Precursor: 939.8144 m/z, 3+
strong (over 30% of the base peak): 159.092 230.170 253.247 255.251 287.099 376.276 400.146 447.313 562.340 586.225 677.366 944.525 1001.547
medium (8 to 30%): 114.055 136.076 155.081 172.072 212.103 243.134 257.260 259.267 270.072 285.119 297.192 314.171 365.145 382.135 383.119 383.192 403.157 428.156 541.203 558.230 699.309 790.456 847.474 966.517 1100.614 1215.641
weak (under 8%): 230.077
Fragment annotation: y1 +K[TMT6plex] at 376.276, y2 +A at 447.313, y3 +D at 562.340, y4 +D at 677.366, y5 +L at 790.456, y6 +G at 847.474, y7 +P at 944.525, y8 +G at 1001.547, y9 +V at 1100.614, y10 +D at 1215.641, b1 +[Acetyl]-A at 114.055, b3 +GN at 285.119, b4 +D at 400.146, b5 +W at 586.225, b6 +L at 699.309, b4-18 at 382.135, b4-17 at 383.119, a5 at 558.230, int. GP at 155.081, int. GN at 172.072, int. GPG at 212.103, int. ND at 230.077, int. LE at 243.134, int. GND at 287.099, int. LEA at 314.171, int. NSY at 365.145, int. PGLD at 383.192, Imm-Y at 136.076, Imm-W at 159.092, cleaved tag at 230.170
Candidate peptides: {"[Acetyl]-AGNDWLNSYLEAILDVGPGLDDAK[TMT6plex]": "99%"}
PTMs: acetylation on the N-terminus and a TMT 6/10/11-plex tag on K24
Formula: C123[13C]4H194N29[15N]O42
Mass error: +5.0 ppm
Bond coverage: 15 of 23
Species: Pisum sativum

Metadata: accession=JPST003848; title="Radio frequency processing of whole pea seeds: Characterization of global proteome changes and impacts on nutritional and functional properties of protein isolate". Organism: Lathyrus oleraceus subsp. oleraceus. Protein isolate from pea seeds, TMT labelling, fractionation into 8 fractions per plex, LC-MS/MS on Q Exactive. Sample conditions: material: seed protein isolate. The protein sample was treated with trypsin for digestion. Note that the instrument was Q Exactive.